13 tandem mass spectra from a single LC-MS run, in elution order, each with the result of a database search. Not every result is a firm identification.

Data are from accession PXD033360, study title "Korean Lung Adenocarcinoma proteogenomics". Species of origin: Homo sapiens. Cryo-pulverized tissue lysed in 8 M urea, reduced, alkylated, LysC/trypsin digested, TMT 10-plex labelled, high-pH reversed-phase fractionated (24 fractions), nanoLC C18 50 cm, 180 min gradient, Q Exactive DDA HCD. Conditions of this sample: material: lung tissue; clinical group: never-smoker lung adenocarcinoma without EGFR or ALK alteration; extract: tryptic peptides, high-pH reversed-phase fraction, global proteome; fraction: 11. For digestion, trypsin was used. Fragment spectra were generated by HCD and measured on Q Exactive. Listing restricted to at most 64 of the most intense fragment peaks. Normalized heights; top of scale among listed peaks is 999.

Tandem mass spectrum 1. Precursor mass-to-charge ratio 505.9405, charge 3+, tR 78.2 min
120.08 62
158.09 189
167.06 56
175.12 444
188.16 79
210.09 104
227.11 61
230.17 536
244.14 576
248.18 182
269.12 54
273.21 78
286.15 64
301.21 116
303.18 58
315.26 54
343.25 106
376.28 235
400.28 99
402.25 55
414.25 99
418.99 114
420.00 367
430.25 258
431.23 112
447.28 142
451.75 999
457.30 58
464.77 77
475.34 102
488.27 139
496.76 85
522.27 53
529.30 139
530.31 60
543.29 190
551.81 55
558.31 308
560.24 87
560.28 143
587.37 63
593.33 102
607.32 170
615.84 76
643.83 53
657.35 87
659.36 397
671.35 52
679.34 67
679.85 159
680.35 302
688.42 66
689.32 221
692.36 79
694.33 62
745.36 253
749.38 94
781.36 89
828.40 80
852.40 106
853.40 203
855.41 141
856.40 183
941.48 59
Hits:
1. [TMT6plex]-AQ[Deamidated]QLREEQQR: 98%
Measured neutral mass: 1514.800 Da
Fragment assignments:
* 158.09 = y1-NH3
* 175.12 = y1
* 230.17 = cleaved tag
* 273.21 = a1
* 286.15 = y2-NH3
* 301.21 = b1
* 303.18 = y2
* 402.25 = a2
* 414.25 = b5 2+
* 430.25 = b2
* 431.23 = y3
* 530.31 = a3
* 543.29 = b7 2+
* 558.31 = b3
* 560.28 = y4
* 607.32 = b8 2+
* 671.35 = b9 2+
* 689.32 = y5
* 828.40 = y6-NH3
* 941.48 = y7-NH3

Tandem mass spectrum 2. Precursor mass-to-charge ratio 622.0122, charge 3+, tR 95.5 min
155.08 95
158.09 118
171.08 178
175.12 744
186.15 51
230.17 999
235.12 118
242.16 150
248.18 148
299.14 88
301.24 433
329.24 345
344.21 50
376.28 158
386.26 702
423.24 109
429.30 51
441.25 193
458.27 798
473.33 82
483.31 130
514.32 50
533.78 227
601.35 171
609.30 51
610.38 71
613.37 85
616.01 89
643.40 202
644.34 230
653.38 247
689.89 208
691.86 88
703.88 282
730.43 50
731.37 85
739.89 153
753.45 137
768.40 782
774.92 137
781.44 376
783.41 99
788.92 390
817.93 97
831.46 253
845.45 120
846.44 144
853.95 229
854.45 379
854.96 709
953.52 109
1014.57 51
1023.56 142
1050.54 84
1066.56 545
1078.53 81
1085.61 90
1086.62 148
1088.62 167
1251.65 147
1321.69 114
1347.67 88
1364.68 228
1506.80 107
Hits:
1. [TMT6plex]-VGPP[Oxidation]GQP[Oxidation]GLRGEP[Oxidation]GIR: 75%
Measured neutral mass: 1863.015 Da
Fragment assignments:
* 155.08 = internal-GP
* 158.09 = y1-NH3
* 171.08 = internal-P[Oxidation]G
* 175.12 = y1
* 230.17 = cleaved tag
* 299.14 = internal-P[Oxidation]GQ
* 301.24 = a1
* 329.24 = b1
* 386.26 = b2
* 441.25 = y4-NH3
* 458.27 = y4
* 483.31 = b3
* 533.78 = y10-NH3 2+
* 616.01 = prec-H2O 3+
* 644.34 = y6
* 653.38 = b5
* 703.88 = b12 2+
* 731.37 = y14-NH3 2+
* 739.89 = y14 2+
* 753.45 = a6
* 768.40 = y15 2+
* 781.44 = b6
* 783.41 = y7-NH3
* 788.92 = b14 2+
* 845.45 = b15 2+
* 953.52 = y9-NH3
* 1066.56 = y10-NH3
* 1251.65 = y12-NH3
* 1364.68 = y13-NH3

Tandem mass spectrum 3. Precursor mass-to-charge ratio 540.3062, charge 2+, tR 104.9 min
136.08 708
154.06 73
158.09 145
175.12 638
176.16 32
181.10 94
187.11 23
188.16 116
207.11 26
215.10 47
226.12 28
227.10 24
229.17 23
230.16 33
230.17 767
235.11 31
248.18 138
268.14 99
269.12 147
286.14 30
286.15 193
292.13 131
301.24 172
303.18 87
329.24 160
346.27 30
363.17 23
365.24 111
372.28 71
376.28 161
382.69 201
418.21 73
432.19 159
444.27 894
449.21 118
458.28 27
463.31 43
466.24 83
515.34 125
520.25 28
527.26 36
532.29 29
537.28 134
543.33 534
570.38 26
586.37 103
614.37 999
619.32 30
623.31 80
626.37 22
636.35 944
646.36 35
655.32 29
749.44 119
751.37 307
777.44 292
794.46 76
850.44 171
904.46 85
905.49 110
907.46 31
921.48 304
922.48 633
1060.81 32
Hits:
1. [TMT6plex]-VDVAYQR: 99%
Measured neutral mass: 1078.598 Da
Fragment assignments:
* 136.08 = Y immonium
* 158.09 = y1-NH3
* 175.12 = y1
* 187.11 = internal-DV-CO
* 207.11 = internal-AY-CO
* 215.10 = internal-DV
* 230.17 = cleaved tag
* 235.11 = internal-AY
* 286.14 = internal-DVA
* 286.15 = y2-NH3
* 292.13 = internal-YQ
* 301.24 = a1
* 303.18 = y2
* 329.24 = b1
* 363.17 = internal-AYQ
* 444.27 = b2
* 449.21 = y3-NH3
* 466.24 = y3
* 515.34 = a3
* 520.25 = y4-NH3
* 537.28 = y4
* 543.33 = b3
* 586.37 = a4
* 614.37 = b4
* 619.32 = y5-NH3
* 636.35 = y5
* 749.44 = a5
* 751.37 = y6
* 777.44 = b5
* 905.49 = b6

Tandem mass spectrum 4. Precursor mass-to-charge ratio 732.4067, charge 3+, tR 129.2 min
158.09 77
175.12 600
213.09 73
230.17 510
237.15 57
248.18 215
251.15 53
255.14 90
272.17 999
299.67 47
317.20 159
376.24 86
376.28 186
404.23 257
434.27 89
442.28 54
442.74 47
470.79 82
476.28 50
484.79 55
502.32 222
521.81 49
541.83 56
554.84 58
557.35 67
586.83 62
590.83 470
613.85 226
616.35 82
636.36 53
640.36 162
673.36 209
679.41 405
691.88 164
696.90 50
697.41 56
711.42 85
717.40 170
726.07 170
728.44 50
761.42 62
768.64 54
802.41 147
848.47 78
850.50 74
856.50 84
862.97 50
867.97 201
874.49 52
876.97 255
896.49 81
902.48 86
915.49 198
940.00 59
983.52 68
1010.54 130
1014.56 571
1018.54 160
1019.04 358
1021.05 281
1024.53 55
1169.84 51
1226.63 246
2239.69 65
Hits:
1. [TMT6plex]-SSPPLRTPDVLESSGPAVR as its M+1 isotope: 99%
Measured neutral mass: 2194.198 Da (M+1 peak)
Fragment assignments:
* 158.09 = y1-NH3
* 175.12 = y1
* 213.09 = internal-PD
* 230.17 = cleaved tag
* 317.20 = b1
* 376.24 = a2
* 404.23 = b2
* 434.27 = b6 2+
* 442.28 = y4
* 476.28 = b7-NH3 2+
* 484.79 = b7 2+
* 590.83 = b9 2+
* 640.36 = b10 2+
* 673.36 = y7
* 696.90 = b11 2+
* 697.41 = b11 2+ M+1
* 711.42 = b5
* 726.07 = prec-H2O 3+
* 761.42 = b12 2+
* 802.41 = y8
* 848.47 = b14 2+
* 850.50 = b6-NH3
* 867.97 = b15-H2O 2+
* 876.97 = b15 2+
* 915.49 = y9
* 1010.54 = b18 2+
* 1014.56 = y10
* 1226.63 = y12

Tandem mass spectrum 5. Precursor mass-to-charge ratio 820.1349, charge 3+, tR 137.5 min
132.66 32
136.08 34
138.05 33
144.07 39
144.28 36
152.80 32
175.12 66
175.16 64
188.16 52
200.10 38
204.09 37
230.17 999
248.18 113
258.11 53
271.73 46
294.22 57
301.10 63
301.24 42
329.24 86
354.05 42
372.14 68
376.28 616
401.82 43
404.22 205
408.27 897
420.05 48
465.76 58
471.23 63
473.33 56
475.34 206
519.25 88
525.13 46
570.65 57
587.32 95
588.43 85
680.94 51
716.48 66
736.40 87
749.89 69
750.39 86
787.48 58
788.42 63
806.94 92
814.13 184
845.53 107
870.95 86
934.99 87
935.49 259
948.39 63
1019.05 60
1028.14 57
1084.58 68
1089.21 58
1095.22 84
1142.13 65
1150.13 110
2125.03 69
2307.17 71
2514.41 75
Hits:
1. [TMT6plex]-VEEVNRQQSAQLEQLVK[TMT6plex] as its M+2 isotope: 99%
Measured neutral mass: 2457.383 Da (M+2 peak)
Fragment assignments:
* 230.17 = cleaved tag
* 301.24 = a1
* 329.24 = b1
* 376.28 = y1
* 475.34 = y2
* 587.32 = b3
* 588.43 = y3
* 716.48 = y4
* 749.89 = b11 2+
* 750.39 = b11 2+ M+1
* 845.53 = y5
* 870.95 = b13 2+
* 934.99 = b14 2+
* 935.49 = b14 2+ M+1

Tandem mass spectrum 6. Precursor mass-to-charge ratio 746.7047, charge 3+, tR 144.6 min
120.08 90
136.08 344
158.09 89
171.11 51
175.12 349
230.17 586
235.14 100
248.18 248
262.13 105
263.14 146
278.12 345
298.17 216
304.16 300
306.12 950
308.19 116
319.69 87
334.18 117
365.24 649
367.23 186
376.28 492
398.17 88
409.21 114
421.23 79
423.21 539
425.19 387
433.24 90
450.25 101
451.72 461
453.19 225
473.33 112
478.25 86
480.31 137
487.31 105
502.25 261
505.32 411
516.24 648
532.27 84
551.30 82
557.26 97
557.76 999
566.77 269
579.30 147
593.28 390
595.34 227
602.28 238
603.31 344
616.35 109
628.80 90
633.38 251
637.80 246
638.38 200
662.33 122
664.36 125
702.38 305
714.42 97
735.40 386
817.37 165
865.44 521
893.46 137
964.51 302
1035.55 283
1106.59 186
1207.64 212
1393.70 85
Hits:
1. [TMT6plex]-Q[Ammonia-loss]GHFYGETAAVYVAVEER: 70%
Measured neutral mass: 2237.092 Da
Fragment assignments:
* 120.08 = F immonium
* 136.08 = Y immonium
* 158.09 = y1-NH3
* 171.11 = internal-AV
* 175.12 = y1
* 230.17 = cleaved tag
* 235.14 = internal-VY-CO
* 263.14 = internal-VY
* 304.16 = y2
* 334.18 = internal-AVY
* 423.21 = b5 2+
* 433.24 = internal-AVYV
* 451.72 = b6 2+
* 516.24 = b7 2+
* 532.27 = y4
* 557.76 = b8-H2O 2+
* 566.77 = b8 2+
* 593.28 = b9-H2O 2+
* 602.28 = b9 2+
* 603.31 = y5
* 628.80 = b10-H2O 2+
* 637.80 = b10 2+
* 702.38 = y6
* 865.44 = y7
* 964.51 = y8
* 1035.55 = y9
* 1106.59 = y10
* 1207.64 = y11
* 1393.70 = y13

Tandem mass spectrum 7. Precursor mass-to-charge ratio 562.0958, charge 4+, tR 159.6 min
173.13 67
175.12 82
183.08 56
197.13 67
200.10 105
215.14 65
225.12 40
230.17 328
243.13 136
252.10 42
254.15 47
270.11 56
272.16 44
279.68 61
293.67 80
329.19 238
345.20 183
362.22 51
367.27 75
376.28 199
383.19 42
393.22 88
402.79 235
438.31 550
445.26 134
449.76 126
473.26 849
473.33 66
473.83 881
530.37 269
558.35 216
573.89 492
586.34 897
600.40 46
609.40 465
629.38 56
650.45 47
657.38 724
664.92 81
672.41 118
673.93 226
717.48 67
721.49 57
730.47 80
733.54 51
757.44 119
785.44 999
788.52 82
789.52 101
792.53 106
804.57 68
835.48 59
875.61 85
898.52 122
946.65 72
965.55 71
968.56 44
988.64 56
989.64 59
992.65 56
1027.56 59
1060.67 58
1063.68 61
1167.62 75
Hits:
1. [TMT6plex]-DQIAQLEASLAAAK[TMT6plex]K[TMT6plex] as its M+1 isotope: 99%
Measured neutral mass: 2244.354 Da (M+1 peak)
Fragment assignments:
* 200.10 = internal-AQ
* 215.14 = internal-LE-CO
* 225.12 = internal-LE-H2O
* 230.17 = cleaved tag
* 243.13 = internal-LE
* 254.15 = internal-ASL-H2O
* 272.16 = internal-ASL
* 345.20 = b1
* 367.27 = y2 2+
* 376.28 = y1
* 402.79 = y3 2+
* 438.31 = y4 2+
* 445.26 = a2
* 473.26 = b2
* 473.83 = y5 2+
* 530.37 = y6 2+
* 558.35 = a3
* 573.89 = y7 2+
* 586.34 = b3
* 600.40 = y8-H2O 2+
* 609.40 = y8 2+
* 629.38 = a4
* 657.38 = b4
* 664.92 = y9-H2O 2+
* 673.93 = y9 2+
* 730.47 = y10 2+
* 733.54 = y2
* 757.44 = a5
* 785.44 = b5
* 804.57 = y3
* 875.61 = y4
* 898.52 = b6
* 946.65 = y5
* 1027.56 = b7
* 1167.62 = b9-H2O

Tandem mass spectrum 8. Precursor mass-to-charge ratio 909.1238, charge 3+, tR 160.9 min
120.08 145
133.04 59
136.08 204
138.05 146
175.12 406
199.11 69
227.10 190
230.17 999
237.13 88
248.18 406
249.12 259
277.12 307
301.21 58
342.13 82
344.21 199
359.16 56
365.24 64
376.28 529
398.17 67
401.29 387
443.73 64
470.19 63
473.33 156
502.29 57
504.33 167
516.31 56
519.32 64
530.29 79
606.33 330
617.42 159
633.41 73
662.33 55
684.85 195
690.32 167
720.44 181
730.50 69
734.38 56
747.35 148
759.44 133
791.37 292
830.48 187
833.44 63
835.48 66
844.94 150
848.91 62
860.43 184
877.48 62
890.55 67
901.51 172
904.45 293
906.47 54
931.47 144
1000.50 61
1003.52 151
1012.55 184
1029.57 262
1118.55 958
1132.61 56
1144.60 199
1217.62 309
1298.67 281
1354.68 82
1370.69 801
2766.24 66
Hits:
1. [TMT6plex]-NWC[Carbamidomethyl]TLVDVHPEDQAAGSVDILR as its M+1 isotope: 99%
Measured neutral mass: 2724.350 Da (M+1 peak)
Fragment assignments:
* 133.04 = C(cam) immonium
* 175.12 = y1
* 199.11 = internal-PE-CO
* 227.10 = internal-PE
* 230.17 = cleaved tag
* 237.13 = internal-VH
* 342.13 = internal-PED
* 344.21 = b1
* 359.16 = internal-GSVD
* 401.29 = y3
* 470.19 = internal-PEDQ
* 502.29 = a2
* 516.31 = y4
* 530.29 = b2
* 662.33 = a3
* 690.32 = b3
* 759.44 = y7
* 791.37 = b4
* 830.48 = y8
* 901.51 = y9
* 904.45 = b5
* 1003.52 = b6
* 1012.55 = y10-NH3
* 1029.57 = y10
* 1118.55 = b7
* 1144.60 = y11
* 1217.62 = b8
* 1354.68 = b9
* 1370.69 = y13

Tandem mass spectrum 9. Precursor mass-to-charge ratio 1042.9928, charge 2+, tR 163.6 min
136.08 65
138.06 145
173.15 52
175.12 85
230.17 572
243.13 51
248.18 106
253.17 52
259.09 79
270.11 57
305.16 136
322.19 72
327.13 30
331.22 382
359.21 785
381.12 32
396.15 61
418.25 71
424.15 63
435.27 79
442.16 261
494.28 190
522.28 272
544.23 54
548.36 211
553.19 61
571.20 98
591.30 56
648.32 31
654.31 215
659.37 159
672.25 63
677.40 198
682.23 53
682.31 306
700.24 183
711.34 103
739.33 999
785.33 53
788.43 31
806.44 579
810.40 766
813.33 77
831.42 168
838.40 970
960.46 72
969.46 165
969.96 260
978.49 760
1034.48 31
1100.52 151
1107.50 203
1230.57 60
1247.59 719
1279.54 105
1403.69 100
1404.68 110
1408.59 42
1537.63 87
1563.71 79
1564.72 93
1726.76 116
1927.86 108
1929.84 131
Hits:
1. [TMT6plex]-EYC[Carbamidomethyl]GVPGDGDEELLRF: 99%
Measured neutral mass: 2083.971 Da
Fragment assignments:
* 136.08 = Y immonium
* 230.17 = cleaved tag
* 243.13 = internal-EL
* 259.09 = internal-EE
* 270.11 = internal-PGD
* 305.16 = y2-NH3
* 322.19 = y2
* 327.13 = internal-PGDG
* 331.22 = a1
* 359.21 = b1
* 381.12 = internal-YC[Carbamidomethyl]G
* 418.25 = y3-NH3
* 435.27 = y3
* 442.16 = internal-PGDGD
* 494.28 = a2
* 522.28 = b2
* 548.36 = y4
* 571.20 = internal-PGDGDE
* 654.31 = a3
* 677.40 = y5
* 682.31 = b3
* 711.34 = a4
* 739.33 = b4
* 788.43 = y6-H2O
* 806.44 = y6
* 810.40 = a5
* 838.40 = b5
* 960.46 = b15 2+
* 978.49 = y8
* 1034.48 = prec-NH3 2+
* 1107.50 = b8
* 1230.57 = y11-NH3
* 1247.59 = y11
* 1279.54 = b10
* 1403.69 = y13
* 1404.68 = y13 M+1
* 1408.59 = b11
* 1537.63 = b12
* 1563.71 = y14
* 1564.72 = y14 M+1
* 1726.76 = y15

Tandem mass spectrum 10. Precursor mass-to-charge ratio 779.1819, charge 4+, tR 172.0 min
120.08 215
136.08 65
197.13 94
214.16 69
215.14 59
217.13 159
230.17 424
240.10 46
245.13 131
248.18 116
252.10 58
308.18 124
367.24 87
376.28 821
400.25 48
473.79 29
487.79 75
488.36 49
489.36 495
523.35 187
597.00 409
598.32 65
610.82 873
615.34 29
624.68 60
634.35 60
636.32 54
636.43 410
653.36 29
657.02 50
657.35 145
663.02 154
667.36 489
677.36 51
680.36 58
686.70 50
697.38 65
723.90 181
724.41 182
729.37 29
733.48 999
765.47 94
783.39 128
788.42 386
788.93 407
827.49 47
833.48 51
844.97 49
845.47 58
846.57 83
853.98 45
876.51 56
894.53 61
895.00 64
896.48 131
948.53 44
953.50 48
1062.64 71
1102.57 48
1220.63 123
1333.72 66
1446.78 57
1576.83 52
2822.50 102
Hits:
1. [TMT6plex]-NRDVLFMDLIELM[Oxidation]QSSELPFIK[TMT6plex] as its M+1 isotope: 90%
Measured neutral mass: 3112.698 Da (M+1 peak)
Fragment assignments:
* 120.08 = F immonium
* 217.13 = internal-PF-CO
* 230.17 = cleaved tag
* 245.13 = internal-PF
* 308.18 = b3 2+
* 367.24 = y4 2+
* 376.28 = y1
* 487.79 = b6 2+
* 489.36 = y2
* 598.32 = b3-NH3
* 610.82 = b8 2+
* 615.34 = b3
* 636.43 = y3
* 667.36 = b9 2+
* 697.38 = b4-NH3
* 723.90 = b10 2+
* 724.41 = b10 2+ M+1
* 733.48 = y4
* 788.42 = b11 2+
* 788.93 = b11 2+ M+1
* 827.49 = b5
* 844.97 = b12 2+
* 845.47 = b12 2+ M+1
* 846.57 = y5
* 1062.64 = y7
* 1220.63 = b8
* 1333.72 = b9

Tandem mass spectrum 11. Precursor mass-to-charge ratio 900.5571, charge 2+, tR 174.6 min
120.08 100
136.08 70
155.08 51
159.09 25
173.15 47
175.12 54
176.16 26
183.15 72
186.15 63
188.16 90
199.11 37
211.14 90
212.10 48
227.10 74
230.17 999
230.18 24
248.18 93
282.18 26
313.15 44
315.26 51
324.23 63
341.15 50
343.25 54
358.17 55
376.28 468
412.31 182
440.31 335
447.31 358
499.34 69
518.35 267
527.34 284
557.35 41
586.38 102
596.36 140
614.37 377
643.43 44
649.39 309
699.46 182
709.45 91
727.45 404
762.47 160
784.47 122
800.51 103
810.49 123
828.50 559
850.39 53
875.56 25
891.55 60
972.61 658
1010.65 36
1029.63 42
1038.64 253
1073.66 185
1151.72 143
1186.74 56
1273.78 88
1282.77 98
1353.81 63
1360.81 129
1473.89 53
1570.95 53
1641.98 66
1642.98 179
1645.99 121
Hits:
1. [TMT6plex]-PLSSLTPLIMAAK[TMT6plex]: 99%
Measured neutral mass: 1799.100 Da
Fragment assignments:
* 183.15 = internal-PL-CO
* 199.11 = internal-TP
* 211.14 = internal-PL
* 230.17 = cleaved tag
* 324.23 = internal-PLI
* 376.28 = y1
* 412.31 = a2
* 440.31 = b2
* 447.31 = y2
* 499.34 = a3
* 518.35 = y3
* 527.34 = b3
* 586.38 = a4
* 596.36 = b4-H2O
* 614.37 = b4
* 649.39 = y4
* 699.46 = a5
* 709.45 = b5-H2O
* 727.45 = b5
* 762.47 = y5
* 800.51 = a6
* 810.49 = b6-H2O
* 828.50 = b6
* 875.56 = y6
* 891.55 = prec-H2O 2+
* 972.61 = y7
* 1010.65 = a8
* 1038.64 = b8
* 1073.66 = y8
* 1151.72 = b9
* 1186.74 = y9
* 1273.78 = y10
* 1282.77 = b10
* 1353.81 = b11
* 1360.81 = y11
* 1473.89 = y12

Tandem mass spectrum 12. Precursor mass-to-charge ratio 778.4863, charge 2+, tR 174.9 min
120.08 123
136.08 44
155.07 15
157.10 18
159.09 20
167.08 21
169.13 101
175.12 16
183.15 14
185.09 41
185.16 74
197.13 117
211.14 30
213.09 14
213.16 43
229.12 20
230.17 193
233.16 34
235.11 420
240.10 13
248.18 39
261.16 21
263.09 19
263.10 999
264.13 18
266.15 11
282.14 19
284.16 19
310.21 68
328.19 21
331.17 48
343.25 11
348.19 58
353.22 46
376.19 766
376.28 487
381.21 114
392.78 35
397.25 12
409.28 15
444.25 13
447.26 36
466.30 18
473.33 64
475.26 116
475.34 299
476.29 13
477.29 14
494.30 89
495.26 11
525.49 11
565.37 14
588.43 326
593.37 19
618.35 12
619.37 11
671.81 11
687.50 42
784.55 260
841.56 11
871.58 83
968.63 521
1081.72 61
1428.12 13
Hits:
1. DFLVIPSPVLVK[TMT6plex]: 99%
Measured neutral mass: 1554.958 Da
Fragment assignments:
* 120.08 = F immonium
* 157.10 = internal-PS-CO
* 167.08 = internal-PS-H2O
* 169.13 = internal-PV-CO
* 183.15 = internal-IP-CO
* 185.09 = internal-PS
* 185.16 = internal-LV-CO
* 197.13 = internal-PV
* 211.14 = internal-IP
* 213.16 = internal-LV
* 230.17 = cleaved tag
* 233.16 = internal-FL-CO
* 235.11 = a2
* 261.16 = internal-FL
* 263.10 = b2
* 264.13 = internal-PSP-H2O
* 266.15 = internal-SPV-H2O
* 282.14 = internal-PSP
* 284.16 = internal-SPV
* 310.21 = internal-VIP
* 348.19 = a3
* 376.19 = b3
* 376.28 = y1
* 381.21 = internal-PSPV
* 397.25 = internal-VIPS
* 409.28 = internal-PVLV
* 447.26 = a4
* 475.26 = b4
* 475.34 = y2
* 494.30 = internal-PSPVL
* 588.43 = y3
* 593.37 = internal-PSPVLV
* 687.50 = y4
* 784.55 = y5
* 871.58 = y6
* 968.63 = y7
* 1081.72 = y8

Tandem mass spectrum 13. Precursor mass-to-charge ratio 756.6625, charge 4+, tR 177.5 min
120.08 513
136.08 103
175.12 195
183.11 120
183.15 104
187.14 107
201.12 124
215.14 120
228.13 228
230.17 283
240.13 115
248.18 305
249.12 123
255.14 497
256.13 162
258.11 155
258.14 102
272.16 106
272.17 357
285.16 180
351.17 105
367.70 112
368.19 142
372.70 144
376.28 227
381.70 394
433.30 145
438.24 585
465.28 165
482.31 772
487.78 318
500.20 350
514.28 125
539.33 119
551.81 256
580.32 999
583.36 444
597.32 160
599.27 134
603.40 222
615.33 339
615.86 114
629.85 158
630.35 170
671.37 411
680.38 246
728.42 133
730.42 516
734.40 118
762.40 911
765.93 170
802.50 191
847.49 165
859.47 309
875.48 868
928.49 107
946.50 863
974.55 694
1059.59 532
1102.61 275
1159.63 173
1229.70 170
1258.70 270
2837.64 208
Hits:
1. [TMT6plex]-GM[Oxidation]GSTFIVQGVTLGAEGIISEFTPLPR as its M+1 isotope: 90%
Measured neutral mass: 3022.621 Da (M+1 peak)
Fragment assignments:
* 120.08 = F immonium
* 175.12 = y1
* 230.17 = cleaved tag
* 240.13 = internal-GVT-H2O
* 255.14 = y2-NH3
* 258.11 = internal-GAE
* 258.14 = internal-GVT
* 272.16 = internal-TLG
* 272.17 = y2
* 285.16 = internal-VQG
* 465.28 = y4-NH3
* 482.31 = y4
* 514.28 = b4-CH4SO
* 583.36 = y5
* 615.33 = b5-CH4SO
* 730.42 = y6
* 762.40 = b6-CH4SO
* 859.47 = y7
* 875.48 = b7-CH4SO
* 928.49 = y8-H2O
* 946.50 = y8
* 974.55 = b8-CH4SO
* 1059.59 = y9
* 1102.61 = b9-CH4SO
* 1159.63 = b10-CH4SO
* 1229.70 = y11
* 1258.70 = b11-CH4SO